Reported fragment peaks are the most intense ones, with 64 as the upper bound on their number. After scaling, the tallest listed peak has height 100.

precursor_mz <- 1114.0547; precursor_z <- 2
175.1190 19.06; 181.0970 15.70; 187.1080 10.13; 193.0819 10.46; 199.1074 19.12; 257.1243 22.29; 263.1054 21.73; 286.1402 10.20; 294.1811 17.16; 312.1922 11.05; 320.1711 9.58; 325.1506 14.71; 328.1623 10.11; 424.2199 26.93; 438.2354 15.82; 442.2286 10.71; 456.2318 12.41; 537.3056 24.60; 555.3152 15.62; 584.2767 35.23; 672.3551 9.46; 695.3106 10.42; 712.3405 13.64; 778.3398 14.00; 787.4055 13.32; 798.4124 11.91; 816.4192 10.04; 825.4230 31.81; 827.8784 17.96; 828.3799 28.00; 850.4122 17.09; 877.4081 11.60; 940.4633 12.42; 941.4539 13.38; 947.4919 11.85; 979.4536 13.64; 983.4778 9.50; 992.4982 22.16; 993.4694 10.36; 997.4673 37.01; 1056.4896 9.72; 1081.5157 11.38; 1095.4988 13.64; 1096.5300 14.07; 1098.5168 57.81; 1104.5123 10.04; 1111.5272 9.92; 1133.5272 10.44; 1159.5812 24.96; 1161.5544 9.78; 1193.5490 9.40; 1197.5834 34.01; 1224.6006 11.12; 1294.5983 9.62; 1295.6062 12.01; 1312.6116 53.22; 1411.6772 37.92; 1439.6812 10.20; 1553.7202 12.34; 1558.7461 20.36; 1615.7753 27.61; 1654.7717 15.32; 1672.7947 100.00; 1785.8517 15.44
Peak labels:
- y2 +HT, 257.1243
- y3 +A, 328.1623
- y6 +GAQ, 584.2767
- y7 +Q, 712.3405
- y8 +L, 825.4230
- y9 +D, 940.4633
- y10 +G, 997.4673
- y11 +T, 1098.5168
- y12 +V, 1197.5834
- y13 +D, 1312.6116
- y14 +V, 1411.6772
- y15 +F, 1558.7461
- y16 +G, 1615.7753
- y17 +G, 1672.7947
- y18 +I, 1785.8517
- y20^2 +PT, 992.4982
- b5, 442.2286
- b6 +I, 555.3152
- b9 +GGF, 816.4192
- y7-NH3, 695.3106
- y10-H2O, 979.4536
- y13-H2O, 1294.5983
- y13-NH3, 1295.6062
- y17-H2O, 1654.7717
- y17-NH3^2, 828.3799
- y20-H2O^2, 983.4778
- b5-H2O, 424.2199
- b6-H2O, 537.3056
- b9-H2O, 798.4124
- PT-H2O internal, 181.0970
- PT internal, 199.1074
- SPT internal, 286.1402
- PTI-H2O internal, 294.1811
- PTI internal, 312.1922
First choice: VGSPTIGGFVDVTGDLQGAQAHT
Certainty: high, 99%
PTMs: none
Error: +1.4 ppm
Share of listed intensity explained: 67%
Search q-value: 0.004

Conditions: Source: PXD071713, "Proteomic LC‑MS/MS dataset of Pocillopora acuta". The sample was prepared from Pocillopora acuta. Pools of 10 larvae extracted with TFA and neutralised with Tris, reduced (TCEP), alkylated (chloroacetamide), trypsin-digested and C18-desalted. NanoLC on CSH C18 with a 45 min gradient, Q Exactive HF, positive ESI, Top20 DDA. Sample conditions: material: whole larvae (pool of 10); time: stage 4 settler. Digestion: trypsin. Acquisition: HCD on Q Exactive HF.